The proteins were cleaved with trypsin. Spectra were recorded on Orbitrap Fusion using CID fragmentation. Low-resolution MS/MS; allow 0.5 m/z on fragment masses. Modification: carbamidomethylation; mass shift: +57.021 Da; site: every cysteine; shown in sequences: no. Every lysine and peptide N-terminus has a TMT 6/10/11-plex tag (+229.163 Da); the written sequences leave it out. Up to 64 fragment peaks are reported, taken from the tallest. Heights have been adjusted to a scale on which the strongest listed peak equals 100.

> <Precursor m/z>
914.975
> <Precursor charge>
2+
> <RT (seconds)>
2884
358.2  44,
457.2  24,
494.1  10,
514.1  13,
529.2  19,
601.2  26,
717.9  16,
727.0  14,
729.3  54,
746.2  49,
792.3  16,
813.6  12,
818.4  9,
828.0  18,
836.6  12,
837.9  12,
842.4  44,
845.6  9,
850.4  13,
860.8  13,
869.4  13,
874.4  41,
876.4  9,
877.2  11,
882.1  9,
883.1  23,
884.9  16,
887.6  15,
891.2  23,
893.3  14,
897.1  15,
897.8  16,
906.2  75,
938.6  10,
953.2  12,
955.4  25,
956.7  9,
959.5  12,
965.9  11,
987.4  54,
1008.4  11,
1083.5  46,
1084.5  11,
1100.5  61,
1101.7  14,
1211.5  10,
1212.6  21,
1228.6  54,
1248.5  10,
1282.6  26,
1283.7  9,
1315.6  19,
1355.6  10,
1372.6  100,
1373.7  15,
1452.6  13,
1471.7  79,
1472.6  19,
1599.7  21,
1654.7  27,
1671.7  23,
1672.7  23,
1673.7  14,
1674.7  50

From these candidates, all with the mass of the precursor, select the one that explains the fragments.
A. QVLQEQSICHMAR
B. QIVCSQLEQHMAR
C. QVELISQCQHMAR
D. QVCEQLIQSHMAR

Answer: D
Totals of matched b and y ions: 13 for A, 10 for B, 11 for C and 22 for D.

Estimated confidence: 99%
Peak identities: b1 = 358.2; b2 = 457.2; y4 = 514.1; y5 = 601.2; b10(2+) = 727.0; y6 = 729.3; b4 = 746.2; b12(2+) = 828.0; y7 = 842.4; b5 = 874.4; precursor-18(2+) = 906.2; y8 = 955.4; a6 = 959.5; b6 = 987.4; y9 = 1083.5; y9 iso1 = 1084.5; b7 = 1100.5; b7 iso1 = 1101.7; y10 = 1212.6; b8 = 1228.6; b9 = 1315.6; y11-17 = 1355.6; y11 = 1372.6; y11 iso1 = 1373.7; b10 = 1452.6; y12 = 1471.7; y12 iso1 = 1472.6; b12 = 1654.7